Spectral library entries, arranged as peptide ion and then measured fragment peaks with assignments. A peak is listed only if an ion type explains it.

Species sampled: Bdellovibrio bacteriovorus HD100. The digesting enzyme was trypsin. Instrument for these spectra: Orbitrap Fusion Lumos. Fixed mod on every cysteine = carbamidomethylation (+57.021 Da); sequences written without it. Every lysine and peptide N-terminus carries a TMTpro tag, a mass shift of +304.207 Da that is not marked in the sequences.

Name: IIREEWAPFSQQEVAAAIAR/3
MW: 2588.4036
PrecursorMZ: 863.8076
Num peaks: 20
175.118 56 y1+
430.277 29 y4+
473.287 60 b5++
501.313 28 y5+
572.350 74 y6+
601.846 100 b7++
671.418 82 y7+
694.367 33 y13++
723.906 34 b9++
724.408 45 b9++ M+1
767.422 57 b10++
800.460 68 y8+
831.452 44 b11++
858.133 49 precursor-NH3+++
928.528 69 y9+
960.004 41 b13++
1056.578 46 y10+
1143.610 67 y11+
1387.722 90 y13+
1644.856 36 y15+
How sure: 0.99

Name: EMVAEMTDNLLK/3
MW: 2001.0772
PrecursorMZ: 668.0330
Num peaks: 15
201.087 6 int(AE)
305.214 12 whole tag
331.124 7 int(TDN)
434.257 10 b1+
451.319 100 y1+
564.403 81 y2+
565.297 32 b2+
664.365 51 b3+
677.487 9 y3+
735.401 50 b4+
791.530 6 y4+
836.447 7 a5+
864.444 91 b5+
995.484 16 b6+
1211.561 6 b8+
How sure: 0.99

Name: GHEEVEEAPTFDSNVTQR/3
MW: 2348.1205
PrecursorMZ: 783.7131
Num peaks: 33
250.151 8 b2++
259.092 4 int(EE)
314.672 22 b3++
358.160 3 int(EEV)
362.237 4 b1+
379.193 100 b4++
404.224 5 y3+
428.727 39 b5++
461.202 4 int(PTFD)
484.242 4 b6-H2O++
493.249 45 b6++
499.294 15 b2+
548.765 4 b7-H2O++
557.770 33 b7++
582.785 10 y10++
593.289 8 b8++
628.337 11 b3+
704.367 26 y6+
729.383 3 a4+
757.379 19 b4+
819.395 15 y7+
856.446 9 b5+
966.463 19 y8+
985.491 6 b6+
1067.511 18 y9+
1114.531 11 b7+
1146.552 4 y10-H2O+
1147.548 5 y10-H2O+ M+1
1164.562 67 y10+
1185.567 7 b8+
1235.598 12 y11+
1364.647 6 y12+
1493.685 5 y13+
How sure: 0.99